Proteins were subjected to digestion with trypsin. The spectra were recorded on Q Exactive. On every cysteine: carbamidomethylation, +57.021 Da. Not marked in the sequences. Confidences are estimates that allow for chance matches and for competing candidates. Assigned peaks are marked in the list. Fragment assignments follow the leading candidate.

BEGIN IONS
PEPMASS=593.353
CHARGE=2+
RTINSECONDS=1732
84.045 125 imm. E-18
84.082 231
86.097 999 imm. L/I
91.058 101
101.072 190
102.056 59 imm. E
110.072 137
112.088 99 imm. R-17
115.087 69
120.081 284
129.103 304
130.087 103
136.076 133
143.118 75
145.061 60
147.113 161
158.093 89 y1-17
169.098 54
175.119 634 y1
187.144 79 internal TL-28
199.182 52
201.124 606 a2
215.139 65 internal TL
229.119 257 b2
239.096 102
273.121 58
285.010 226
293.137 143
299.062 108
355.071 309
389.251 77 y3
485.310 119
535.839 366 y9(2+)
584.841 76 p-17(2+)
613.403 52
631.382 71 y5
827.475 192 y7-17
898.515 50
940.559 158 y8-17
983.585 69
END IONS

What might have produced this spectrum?
DILGRLETLR
Posterior probability: 0.99
Other possibilities: none in contention

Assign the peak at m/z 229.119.
m/z: 229.119 | Ion: b2 | Description: the first 2 residues (DI), charge 1+

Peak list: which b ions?
b2.

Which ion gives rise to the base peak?
m/z 86.097, ion imm. L/I, the immonium ion of leucine or isoleucine.

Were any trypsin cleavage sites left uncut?
1, on the C-terminal side of R5.